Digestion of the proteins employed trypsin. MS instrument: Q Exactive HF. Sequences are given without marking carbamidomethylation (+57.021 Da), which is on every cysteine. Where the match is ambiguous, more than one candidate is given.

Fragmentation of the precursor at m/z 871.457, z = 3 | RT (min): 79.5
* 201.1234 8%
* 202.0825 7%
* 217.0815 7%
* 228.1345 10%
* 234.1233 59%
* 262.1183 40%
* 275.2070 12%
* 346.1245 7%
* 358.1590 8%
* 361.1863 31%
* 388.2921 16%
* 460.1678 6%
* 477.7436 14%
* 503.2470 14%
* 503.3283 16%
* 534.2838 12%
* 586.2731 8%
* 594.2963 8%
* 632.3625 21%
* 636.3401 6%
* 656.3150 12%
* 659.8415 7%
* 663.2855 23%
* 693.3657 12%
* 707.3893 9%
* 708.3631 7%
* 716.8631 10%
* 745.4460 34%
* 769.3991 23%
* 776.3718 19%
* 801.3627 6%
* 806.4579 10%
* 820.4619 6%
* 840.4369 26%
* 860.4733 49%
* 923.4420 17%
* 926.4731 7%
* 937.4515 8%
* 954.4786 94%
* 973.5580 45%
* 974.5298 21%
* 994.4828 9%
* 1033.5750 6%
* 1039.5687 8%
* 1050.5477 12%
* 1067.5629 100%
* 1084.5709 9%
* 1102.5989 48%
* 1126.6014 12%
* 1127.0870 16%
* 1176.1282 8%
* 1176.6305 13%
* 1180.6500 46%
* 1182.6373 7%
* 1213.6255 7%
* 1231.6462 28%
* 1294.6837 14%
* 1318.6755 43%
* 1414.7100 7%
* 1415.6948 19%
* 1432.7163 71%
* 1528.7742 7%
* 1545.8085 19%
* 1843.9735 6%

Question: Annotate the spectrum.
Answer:
ion	m/z
b10	1067.5629
b9	954.4786
y12	1432.7163
a2	234.1233
y7	860.4733
y9	1102.5989
b11	1180.6500
y8	973.5580
y11	1318.6755
b2	262.1183
y6	745.4460
b3	361.1863
y10	1231.6462
b8	840.4369
b7	769.3991
y5	632.3625
y12-17	1415.6948
y13	1545.8085
y3	388.2921
b12	1294.6837
b9(2+)	477.7436
y21(2+) isotope	1176.6305
y20(2+)	1126.6014
y2	275.2070
b6	656.3150
b10(2+)	534.2838
int(NI)	228.1345
y12(2+)	716.8631
a10	1039.5687
b9-17	937.4515
y21(2+)	1176.1282
int(ELD)	358.1590
int(NS)	202.0825
y12-18	1414.7100
y13-17	1528.7742
y11(2+)	659.8415
int(SE)	217.0815
y10-18	1213.6255
int(SEE)	346.1245
int(NSEE)	460.1678
y16	1843.9735

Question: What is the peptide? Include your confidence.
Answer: NFVASHIANILNSEELDIQ[Deamidated]DLKK - 98%

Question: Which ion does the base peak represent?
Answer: The peak at m/z 1067.5629 is b10: the first 10 residues (NFVASHIANI), charge 1+.